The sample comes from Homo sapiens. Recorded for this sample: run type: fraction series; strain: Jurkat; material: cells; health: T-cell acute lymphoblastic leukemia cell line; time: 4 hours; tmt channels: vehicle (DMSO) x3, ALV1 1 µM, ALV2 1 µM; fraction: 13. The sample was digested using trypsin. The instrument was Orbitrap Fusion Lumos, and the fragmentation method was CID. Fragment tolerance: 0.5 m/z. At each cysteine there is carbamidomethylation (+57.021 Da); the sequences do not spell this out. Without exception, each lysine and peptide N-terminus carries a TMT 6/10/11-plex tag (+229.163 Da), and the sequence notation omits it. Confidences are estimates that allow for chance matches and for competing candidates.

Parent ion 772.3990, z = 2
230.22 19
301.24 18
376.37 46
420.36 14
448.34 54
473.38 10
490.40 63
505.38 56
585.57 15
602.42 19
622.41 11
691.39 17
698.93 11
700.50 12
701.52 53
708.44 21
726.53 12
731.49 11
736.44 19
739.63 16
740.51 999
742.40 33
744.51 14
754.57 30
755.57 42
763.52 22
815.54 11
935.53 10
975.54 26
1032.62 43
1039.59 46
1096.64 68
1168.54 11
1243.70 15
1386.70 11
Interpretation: AFPMTM[Oxidation]DEK (50%); alternatively AFPM[Oxidation]TMDEK (50%)
The fragments leave the site open.
Source protein: Cullin-3 (CUL3, Q13618)
Position in protein: 20-28
Protein's organism: Homo sapiens
Precursor neutral mass: 1542.783 Da
Peaks accounted for for the leading candidate: y1 at 376.37, y2 at 505.38, y7 at 1096.64, b2 at 448.34, b7 at 1039.59, a2 at 420.36, prec-H2O 2+ at 763.52